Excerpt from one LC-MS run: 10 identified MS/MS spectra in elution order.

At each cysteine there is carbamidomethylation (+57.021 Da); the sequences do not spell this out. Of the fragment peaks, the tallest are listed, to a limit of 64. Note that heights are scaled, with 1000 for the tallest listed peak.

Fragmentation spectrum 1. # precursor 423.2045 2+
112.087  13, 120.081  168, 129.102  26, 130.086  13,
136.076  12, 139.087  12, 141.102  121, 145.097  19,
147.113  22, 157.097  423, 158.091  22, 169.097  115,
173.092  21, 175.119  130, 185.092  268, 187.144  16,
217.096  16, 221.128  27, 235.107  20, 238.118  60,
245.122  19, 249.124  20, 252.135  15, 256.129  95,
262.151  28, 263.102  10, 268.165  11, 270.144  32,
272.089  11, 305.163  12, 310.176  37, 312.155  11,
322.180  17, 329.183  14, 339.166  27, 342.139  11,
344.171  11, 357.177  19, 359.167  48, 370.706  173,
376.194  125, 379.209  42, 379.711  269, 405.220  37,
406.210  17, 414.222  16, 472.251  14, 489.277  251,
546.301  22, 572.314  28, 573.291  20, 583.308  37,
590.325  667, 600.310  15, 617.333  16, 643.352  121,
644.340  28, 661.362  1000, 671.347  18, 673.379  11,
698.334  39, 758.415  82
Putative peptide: FDSSVYK
Estimated confidence: 90%
Molecular formula: C39H56N8O13; Intensity explained: 8%; Species: Saccharomyces cerevisiae; Residues whose order the peaks leave open: S3-V5
Interpreted peaks:
| m/z | ion |
|---|---|
| 120.081 | imm F |
| 698.334 | y(6) |
| 310.176 | y(2) |
| 583.308 | y(5) |
| 129.102 | y(1)-H2O |
| 147.113 | y(1) |
| 235.107 | a(2) |
| 130.086 | y(1)-NH3 |
| 136.076 | imm Y |
| 263.102 | b(2) |

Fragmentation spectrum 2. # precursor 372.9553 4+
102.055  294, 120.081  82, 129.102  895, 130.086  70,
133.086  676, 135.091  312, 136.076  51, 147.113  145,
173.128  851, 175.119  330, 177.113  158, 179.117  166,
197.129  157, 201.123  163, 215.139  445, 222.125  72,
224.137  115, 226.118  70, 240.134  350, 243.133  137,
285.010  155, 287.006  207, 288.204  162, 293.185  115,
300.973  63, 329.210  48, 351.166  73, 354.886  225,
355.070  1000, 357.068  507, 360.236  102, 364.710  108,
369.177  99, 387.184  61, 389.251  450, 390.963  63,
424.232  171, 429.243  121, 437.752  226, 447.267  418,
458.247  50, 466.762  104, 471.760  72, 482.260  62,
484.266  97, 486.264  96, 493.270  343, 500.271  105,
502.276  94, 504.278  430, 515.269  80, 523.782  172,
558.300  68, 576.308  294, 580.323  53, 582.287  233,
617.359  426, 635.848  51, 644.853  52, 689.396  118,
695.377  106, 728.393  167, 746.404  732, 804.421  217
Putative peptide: SLEINKDIESGKR
Estimated confidence: 99%
Molecular formula: C62H109N19O23; Intensity explained: 25%; Species: Saccharomyces cerevisiae; Residues whose order the peaks leave open: S1-L2, G11-K12
Interpreted peaks:
| m/z | ion |
|---|---|
| 173.128 | a(2) |
| 447.267 | y(4) |
| 175.119 | y(1) |
| 576.308 | y(5) |
| 102.055 | imm E |
| 804.421 | y(7) |
| 523.782 | y(9)²⁺ |
| 201.123 | b(2) |
| 689.396 | y(6) |
| 224.137 | y(4)²⁺ |
| 466.762 | y(8)²⁺ |
| 360.236 | y(3) |
| 515.269 | y(9)-NH3²⁺ |
| 558.300 | y(5)-H2O |
| 387.184 | internal IESG |
| 580.323 | y(10)²⁺ |
| 644.853 | y(11)²⁺ |
| 635.848 | y(11)-H2O²⁺ |
| 458.247 | y(8)-NH3²⁺ |

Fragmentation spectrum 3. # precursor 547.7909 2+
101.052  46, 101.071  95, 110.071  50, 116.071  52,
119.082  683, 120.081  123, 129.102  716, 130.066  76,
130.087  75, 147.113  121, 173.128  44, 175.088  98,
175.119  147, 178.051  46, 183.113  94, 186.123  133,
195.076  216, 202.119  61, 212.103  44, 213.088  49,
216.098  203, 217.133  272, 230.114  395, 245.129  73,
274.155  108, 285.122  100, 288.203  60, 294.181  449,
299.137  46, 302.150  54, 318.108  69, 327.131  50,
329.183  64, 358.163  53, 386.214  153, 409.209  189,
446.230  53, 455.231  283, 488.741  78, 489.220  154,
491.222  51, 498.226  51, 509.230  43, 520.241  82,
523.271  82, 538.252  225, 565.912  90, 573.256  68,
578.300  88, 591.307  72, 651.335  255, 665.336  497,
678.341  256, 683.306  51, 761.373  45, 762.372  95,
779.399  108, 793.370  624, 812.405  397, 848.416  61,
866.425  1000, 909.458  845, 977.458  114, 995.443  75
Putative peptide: GKPFSFQQR
Estimated confidence: 98%
Molecular formula: C50H75N15O13; Intensity explained: 24%; Species: Saccharomyces cerevisiae; Residues whose order the peaks leave open: G1-K2, F6-Q8
Interpreted peaks:
| m/z | ion |
|---|---|
| 909.458 | y(7) |
| 665.336 | y(5) |
| 812.405 | y(6) |
| 455.231 | y(7)²⁺ |
| 175.119 | y(1) |
| 186.123 | b(2) |
| 120.081 | imm F |
| 101.071 | imm Q |
| 578.300 | y(4) |
| 446.230 | y(7)-H2O²⁺ |
| 491.222 | internal SFQQ |
Looks chimeric with: TQSQIEDFK [z=2] - y(1) 147.113, b(2) 230.114, y(2) 294.181, y(3) 409.209, y(4) 538.252, y(5) 651.335, y(7) 866.425

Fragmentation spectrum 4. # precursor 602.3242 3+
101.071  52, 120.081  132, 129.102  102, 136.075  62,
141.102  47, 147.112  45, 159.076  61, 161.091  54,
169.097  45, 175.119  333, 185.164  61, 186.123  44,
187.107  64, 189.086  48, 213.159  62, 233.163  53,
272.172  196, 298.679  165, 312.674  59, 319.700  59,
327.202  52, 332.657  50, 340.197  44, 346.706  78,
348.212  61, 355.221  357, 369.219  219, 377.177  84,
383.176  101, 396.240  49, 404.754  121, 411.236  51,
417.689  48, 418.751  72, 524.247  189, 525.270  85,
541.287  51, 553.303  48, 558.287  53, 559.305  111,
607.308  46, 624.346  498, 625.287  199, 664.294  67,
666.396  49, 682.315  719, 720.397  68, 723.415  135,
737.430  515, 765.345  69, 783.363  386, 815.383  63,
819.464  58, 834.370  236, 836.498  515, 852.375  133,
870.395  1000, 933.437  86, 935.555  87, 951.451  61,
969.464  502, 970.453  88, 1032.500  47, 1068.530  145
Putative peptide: APNKNVLVVSTGTFSDR
Estimated confidence: 99%
Molecular formula: C78H129N23O26; Intensity explained: 68%; Species: Saccharomyces cerevisiae; Residues whose order the peaks leave open: A1-P2, N3-K4, N5-V6, G12-T13, S15-D16
Interpreted peaks:
| m/z | ion |
|---|---|
| 870.395 | y(8) |
| 682.315 | y(6) |
| 737.430 | b(7) |
| 836.498 | b(8) |
| 969.464 | y(9) |
| 624.346 | b(6) |
| 783.363 | y(7) |
| 175.119 | y(1) |
| 369.219 | b(7)²⁺ |
| 524.247 | y(4) |
| 1068.530 | y(10) |
| 120.081 | imm F |
| 383.176 | y(7)-H2O²⁺ |
| 377.177 | y(3) |
| 418.751 | b(8)²⁺ |
| 765.345 | y(7)-H2O |
| 720.397 | b(7)-NH3 |
| 187.107 | internal VS |
| 213.159 | internal VL |
| 951.451 | y(9)-H2O |
| 185.164 | internal VL-CO |
| 159.076 | internal TG |
| 312.674 | b(6)²⁺ |
| 819.464 | b(8)-NH3 |
| 161.091 | internal ST-CO |
| 327.202 | internal NVL |
| 411.236 | b(4) |
| 332.657 | y(6)-H2O²⁺ |
| 666.396 | internal PNKNVL |
| 189.086 | internal ST |
| 141.102 | a(2) |
| 169.097 | b(2) |
| 340.197 | internal PNK |

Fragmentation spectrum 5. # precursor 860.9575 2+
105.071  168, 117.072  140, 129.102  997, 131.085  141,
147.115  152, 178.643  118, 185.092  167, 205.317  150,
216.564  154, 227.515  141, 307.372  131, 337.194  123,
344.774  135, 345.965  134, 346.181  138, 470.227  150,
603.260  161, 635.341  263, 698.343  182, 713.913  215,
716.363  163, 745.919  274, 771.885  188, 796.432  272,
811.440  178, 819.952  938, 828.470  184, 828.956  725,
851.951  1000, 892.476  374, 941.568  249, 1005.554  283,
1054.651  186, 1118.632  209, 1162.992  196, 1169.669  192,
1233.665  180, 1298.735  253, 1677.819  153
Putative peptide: ETKEDLIEKLEM(ox)VK
Estimated confidence: 99%
Molecular formula: C74H129N17O27S; Intensity explained: 60%; Species: Saccharomyces cerevisiae; Residues whose order the peaks leave open: K3-E4, E8-K9, L10-V13
Interpreted peaks:
| m/z | ion |
|---|---|
| 851.951 | parent-H2O²⁺ |
| 129.102 | y(1)-H2O |
| 828.956 | parent-CH4SO²⁺ |
| 892.476 | y(7) |
| 1005.554 | y(8) |
| 745.919 | y(12)²⁺ |
| 796.432 | y(13)²⁺ |
| 635.341 | y(5) |
| 941.568 | y(8)-CH4SO |
| 713.913 | y(12)-CH4SO²⁺ |
| 1118.632 | y(9) |
| 1169.669 | y(10)-CH4SO |
| 1054.651 | y(9)-CH4SO |
| 698.343 | b(6)-H2O |
| 1233.665 | y(10) |
| 603.260 | b(5) |
| 147.115 | y(1) |
| 470.227 | b(4)-H2O |

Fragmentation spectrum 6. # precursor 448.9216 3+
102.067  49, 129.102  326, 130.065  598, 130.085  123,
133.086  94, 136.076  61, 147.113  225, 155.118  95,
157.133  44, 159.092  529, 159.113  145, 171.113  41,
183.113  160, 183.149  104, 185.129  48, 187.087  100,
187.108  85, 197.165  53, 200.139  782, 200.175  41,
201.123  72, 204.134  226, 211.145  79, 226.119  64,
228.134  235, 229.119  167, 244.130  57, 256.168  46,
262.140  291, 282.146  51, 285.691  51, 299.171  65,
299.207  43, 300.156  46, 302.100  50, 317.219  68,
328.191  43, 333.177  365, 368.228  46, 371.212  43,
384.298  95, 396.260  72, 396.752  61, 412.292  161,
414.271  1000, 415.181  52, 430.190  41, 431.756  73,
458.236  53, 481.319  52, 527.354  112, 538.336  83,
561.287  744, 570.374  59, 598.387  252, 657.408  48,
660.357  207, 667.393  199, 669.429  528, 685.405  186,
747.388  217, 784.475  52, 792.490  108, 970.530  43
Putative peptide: KVALWSVLDADK
Estimated confidence: 99%
Molecular formula: C62H101N15O18; Intensity explained: 41%; Species: Saccharomyces cerevisiae; Residues whose order the peaks leave open: K1-A3, L8-D9
Interpreted peaks:
| m/z | ion |
|---|---|
| 561.287 | y(5) |
| 159.092 | imm W |
| 333.177 | y(3) |
| 129.102 | y(1)-H2O |
| 262.140 | y(2) |
| 147.113 | y(1) |
| 747.388 | y(7) |
| 660.357 | y(6) |
| 667.393 | b(6)-H2O |
| 685.405 | b(6) |
| 412.292 | b(4) |
| 130.085 | y(1)-NH3 |
| 384.298 | a(4) |
| 211.145 | b(2)-NH3 |
| 244.130 | y(2)-H2O |
| 458.236 | y(8)-H2O²⁺ |
| 784.475 | b(7) |
| 415.181 | internal LDAD |
| 302.100 | internal DAD |
| 657.408 | a(6) |
| 300.156 | internal LDA |
| 299.207 | b(3) |
| 430.190 | y(4)-H2O |
| 200.175 | a(2) |

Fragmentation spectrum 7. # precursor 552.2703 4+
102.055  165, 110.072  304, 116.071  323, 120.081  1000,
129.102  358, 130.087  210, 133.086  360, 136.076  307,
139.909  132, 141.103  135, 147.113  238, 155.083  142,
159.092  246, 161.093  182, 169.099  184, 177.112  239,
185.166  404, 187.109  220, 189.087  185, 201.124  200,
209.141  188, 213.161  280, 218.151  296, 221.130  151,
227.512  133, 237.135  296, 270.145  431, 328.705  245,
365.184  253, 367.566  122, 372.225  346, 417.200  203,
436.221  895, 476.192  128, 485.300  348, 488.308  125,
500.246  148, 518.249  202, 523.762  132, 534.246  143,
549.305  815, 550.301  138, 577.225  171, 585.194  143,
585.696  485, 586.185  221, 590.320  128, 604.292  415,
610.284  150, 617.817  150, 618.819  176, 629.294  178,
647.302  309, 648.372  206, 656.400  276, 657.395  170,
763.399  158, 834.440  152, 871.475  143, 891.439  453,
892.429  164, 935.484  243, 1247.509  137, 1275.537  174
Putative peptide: STVETFISSM(ox)TATADVLAM(ox)AK
Estimated confidence: 99%
Molecular formula: C93H156N22O35S2; Intensity explained: 43%; Species: Saccharomyces cerevisiae; Residues whose order the peaks leave open: S1-T2, V3-E4, F6-A12
Interpreted peaks:
| m/z | ion |
|---|---|
| 120.081 | imm F |
| 436.221 | y(4) |
| 549.305 | y(5) |
| 270.145 | b(3)-H2O |
| 129.102 | y(1)-H2O |
| 372.225 | y(4)-CH4SO |
| 647.302 | b(6)-H2O |
| 218.151 | y(2) |
| 365.184 | y(3) |
| 935.484 | y(9) |
| 147.113 | y(1) |
| 130.087 | y(1)-NH3 |
| 648.372 | y(6) |
| 417.200 | b(4) |
| 518.249 | b(5) |
| 201.124 | y(2)-NH3 |
| 189.087 | b(2) |
| 161.093 | a(2) |
| 102.055 | imm E |
| 763.399 | y(7) |
| 834.440 | y(8) |

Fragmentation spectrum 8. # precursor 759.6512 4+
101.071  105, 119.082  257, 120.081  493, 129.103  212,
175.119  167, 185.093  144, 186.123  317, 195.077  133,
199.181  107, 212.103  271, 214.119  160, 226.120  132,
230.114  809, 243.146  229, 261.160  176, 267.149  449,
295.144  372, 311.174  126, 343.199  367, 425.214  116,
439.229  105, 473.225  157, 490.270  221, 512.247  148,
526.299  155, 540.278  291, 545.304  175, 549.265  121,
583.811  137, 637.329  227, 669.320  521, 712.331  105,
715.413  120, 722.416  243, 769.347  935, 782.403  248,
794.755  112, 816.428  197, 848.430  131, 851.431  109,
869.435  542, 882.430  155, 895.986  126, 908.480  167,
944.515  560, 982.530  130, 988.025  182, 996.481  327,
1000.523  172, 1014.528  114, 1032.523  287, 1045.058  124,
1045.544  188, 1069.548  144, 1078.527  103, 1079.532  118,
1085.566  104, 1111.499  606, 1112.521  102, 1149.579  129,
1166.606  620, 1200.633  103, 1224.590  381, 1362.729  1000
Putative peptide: TQLFFPNVNSPSVNKPVPSISLETYTR
Estimated confidence: 99%
Molecular formula: C138H215N35O42; Intensity explained: 64%; Species: Saccharomyces cerevisiae; Residues whose order the peaks leave open: T1-Q2, P6-N7, S12-K15, P16-V17, Y25-T26
Interpreted peaks:
| m/z | ion |
|---|---|
| 1362.729 | y(12) |
| 230.114 | b(2) |
| 1166.606 | y(10) |
| 944.515 | y(17)²⁺ |
| 869.435 | y(7) |
| 669.320 | y(5) |
| 120.081 | imm F |
| 267.149 | internal FF-CO |
| 295.144 | internal FF |
| 343.199 | b(3) |
| 186.123 | internal NV-CO |
| 540.278 | y(4) |
| 212.103 | b(2)-H2O |
| 782.403 | y(6) |
| 243.146 | internal NK |
| 637.329 | b(5) |
| 490.270 | b(4) |
| 988.025 | y(18)²⁺ |
| 261.160 | internal LF |
| 175.119 | y(1) |
| 214.119 | internal NV |
| 526.299 | internal PSVNK |
| 512.247 | internal PNVNS |
| 185.093 | internal SP |
| 1069.548 | y(9) |
| 583.811 | y(10)²⁺ |
| 848.430 | b(7) |
| 982.530 | y(8) |
| 1149.579 | y(10)-NH3 |
| 311.174 | internal PNV |
| 895.986 | y(16)²⁺ |
| 1045.058 | y(19)²⁺ |
| 425.214 | internal PNVN |
| 851.431 | y(7)-H2O |
| 439.229 | y(3) |
| 101.071 | imm Q |
| 1085.566 | y(20)-H2O²⁺ |

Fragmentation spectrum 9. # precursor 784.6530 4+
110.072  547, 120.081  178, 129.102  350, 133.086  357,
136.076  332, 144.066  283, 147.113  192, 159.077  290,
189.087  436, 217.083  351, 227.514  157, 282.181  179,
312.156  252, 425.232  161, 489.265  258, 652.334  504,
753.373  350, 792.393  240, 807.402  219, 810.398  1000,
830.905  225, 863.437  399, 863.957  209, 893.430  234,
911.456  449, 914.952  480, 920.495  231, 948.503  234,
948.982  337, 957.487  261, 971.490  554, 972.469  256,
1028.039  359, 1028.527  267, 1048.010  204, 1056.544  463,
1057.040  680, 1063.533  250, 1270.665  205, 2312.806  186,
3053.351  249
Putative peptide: DTPDVLKEYLSDFHPAIIGLTGTYDQVK
Estimated confidence: 90%
Molecular formula: C143H219N33O46; Intensity explained: 70%; Species: Saccharomyces cerevisiae; Residues whose order the peaks leave open: D1-T2, P3-H14, P15-A16, D25-V27
Interpreted peaks:
| m/z | ion |
|---|---|
| 810.398 | y(7) |
| 1057.040 | b(19)²⁺ M+1 |
| 971.490 | b(17)²⁺ |
| 110.072 | imm H |
| 652.334 | y(5) |
| 914.952 | b(16)²⁺ |
| 1056.544 | b(19)²⁺ |
| 911.456 | y(8) |
| 189.087 | a(2) |
| 1028.039 | b(18)²⁺ |
| 217.083 | b(2) |
| 753.373 | y(6) |
| 129.102 | y(1)-H2O |
| 136.076 | imm Y |
| 159.077 | internal TG |
| 489.265 | y(4) |
| 312.156 | internal PDV |
| 1063.533 | y(10)-H2O |
| 792.393 | y(7)-H2O |
| 893.430 | y(8)-H2O |
| 830.905 | b(14)²⁺ |
| 1048.010 | b(19)-NH3²⁺ |
| 147.113 | y(1) |
| 282.181 | internal PAI |
| 120.081 | imm F |

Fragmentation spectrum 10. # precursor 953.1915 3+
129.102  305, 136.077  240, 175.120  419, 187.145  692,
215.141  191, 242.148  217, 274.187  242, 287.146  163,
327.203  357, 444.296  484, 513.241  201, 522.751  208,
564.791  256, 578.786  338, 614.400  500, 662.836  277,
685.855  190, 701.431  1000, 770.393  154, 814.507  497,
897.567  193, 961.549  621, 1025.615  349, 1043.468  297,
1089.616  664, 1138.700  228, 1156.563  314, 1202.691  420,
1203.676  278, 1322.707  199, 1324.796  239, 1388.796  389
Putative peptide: TLPTKPEM(ox)QSQLVSVLQM(ox)LSGLGLVR
Estimated confidence: 90%
Molecular formula: C124H217N33O39S2; Intensity explained: 71%; Species: Saccharomyces cerevisiae; Residues whose order the peaks leave open: T1-L2, P3-L12, S14-V15, G21-L22, G23-L24
Interpreted peaks:
| m/z | ion |
|---|---|
| 701.431 | y(7) |
| 187.145 | a(2) |
| 1089.616 | y(10) |
| 961.549 | y(9) |
| 614.400 | y(6) |
| 814.507 | y(8) |
| 444.296 | y(4) |
| 1202.691 | y(11) |
| 175.120 | y(1) |
| 1388.796 | y(13) |
| 327.203 | internal PTK |
| 1025.615 | y(10)-CH4SO |
| 274.187 | y(2) |
| 1324.796 | y(13)-CH4SO |
| 1138.700 | y(11)-CH4SO |
| 242.148 | internal QL |
| 215.141 | b(2) |
| 685.855 | b(12)²⁺ |
| 770.393 | b(14)-NH3²⁺ |

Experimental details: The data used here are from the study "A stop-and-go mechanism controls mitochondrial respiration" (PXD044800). Sampled organism(s): Saccharomyces cerevisiae. Mitochondria solubilised in digitonin for blue-native PAGE slices, or in Laemmli buffer for SDS-PAGE sections; in-gel tryptic digestion; nano-LC C18 reversed phase; Orbitrap Exploris 480, positive mode, data-dependent HCD MS/MS, label-free. Protein digestion was performed with trypsin. Mass spectrometer used: Orbitrap Exploris 480.